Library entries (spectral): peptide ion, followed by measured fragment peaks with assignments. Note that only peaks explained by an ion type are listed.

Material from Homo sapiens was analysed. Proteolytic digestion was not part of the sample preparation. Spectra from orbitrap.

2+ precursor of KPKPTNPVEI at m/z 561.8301
• {994.541, 49} y9
• {991.555, 413} b9
• {974.536, 86} b9-NH3
• {862.513, 709} b8
• {845.485, 23} b8-NH3
• {844.497, 28} b8-H2O
• {763.444, 1000} b7
• {746.419, 285} b7-NH3
• {666.389, 505} b6
• {649.365, 129} b6-NH3
• {457.266, 46} y4
• {439.259, 32} y4-H2O
• {423.248, 40} b8-NH3^2+
• {373.222, 75} b7-H2O^2+
• {360.214, 28} y3
• {354.250, 55} b3
• {326.171, 57} int(PVE)
• {325.185, 23} b6-NH3^2+
• {313.150, 57} int(PTN)
• {295.139, 29} int(PTN-H2O)
• {261.144, 57} y2
• {243.134, 550} y2-H2O
• {226.154, 161} b2
• {216.097, 17} int(TN)
• {197.128, 259} int(PV)
• {169.133, 203} int(PV-CO)
• {132.102, 128} y1
• {102.055, 30} Imm-E
• {101.108, 18} a1
• {87.056, 22} Imm-N
• {86.097, 541} Imm-L/I
• {84.081, 480} Imm-K-NH3
• {84.044, 103} Imm-E-H2O
Estimated probability: 0.99

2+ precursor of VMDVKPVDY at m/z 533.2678
• {966.453, 82} y8
• {835.419, 358} y7
• {752.394, 15} b7-NH3
• {720.392, 159} y6
• {670.352, 60} b6
• {621.325, 286} y5
• {603.309, 25} y5-H2O
• {493.228, 809} y4
• {445.208, 20} b4
• {440.250, 85} int(DVKP)
• {417.215, 40} a4
• {346.143, 274} b3
• {343.196, 33} int(DVK)
• {325.222, 64} int(VKP)
• {312.155, 182} int(PVD)
• {297.107, 133} y2
• {279.096, 17} y2-H2O
• {247.075, 69} int(MD)
• {231.116, 168} b2
• {228.171, 62} int(VK)
• {226.154, 95} int(KP)
• {203.121, 1000} a2
• {197.128, 235} int(PV)
• {182.081, 385} y1
• {169.133, 149} int(PV-CO)
• {136.076, 535} Imm-Y
• {104.053, 147} Imm-M
• {84.081, 221} Imm-K-NH3
Estimated probability: 0.99

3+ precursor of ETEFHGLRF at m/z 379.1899
• {887.452, 508} y7-H2O
• {776.420, 271} y6
• {629.351, 913} y5
• {503.762, 31} y8^2+
• {492.292, 667} y4
• {453.239, 45} y7^2+
• {435.275, 32} y3
• {327.212, 14} int(GLR)
• {322.186, 29} y2
• {305.161, 28} y2-NH3
• {285.135, 67} int(FH)
• {257.141, 25} int(FH-CO)
• {213.087, 67} b2-H2O
• {203.103, 49} a2
• {166.086, 44} y1
• {120.081, 245} Imm-F
• {110.071, 300} Imm-H
• {102.055, 181} a1
• {86.097, 1000} Imm-L/I
• {84.045, 324} Imm-E-H2O
Estimated probability: 0.99

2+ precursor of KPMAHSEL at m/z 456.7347
• {784.356, 1000} y7
• {781.357, 255} b7
• {766.353, 242} y7-H2O
• {687.310, 154} y6
• {653.266, 289} int(PMAHSE)
• {652.317, 59} b6
• {634.316, 267} b6-H2O
• {565.291, 304} b5
• {556.272, 57} y5
• {524.225, 209} int(PMAHS)
• {485.234, 208} y4
• {467.218, 45} y4-H2O
• {448.222, 173} parent-NH3^2+
• {437.196, 251} int(PMAH)
• {428.230, 49} b4
• {392.684, 160} y7^2+
• {382.675, 190} b7-NH3^2+
• {326.665, 130} b6^2+
• {283.149, 105} b5^2+
• {274.638, 57} b5-NH3^2+
• {243.135, 255} y2-H2O
• {226.155, 70} b2
• {132.102, 203} y1
• {110.072, 290} Imm-H
• {102.056, 61} Imm-E
• {101.107, 92} a1
Estimated probability: 0.99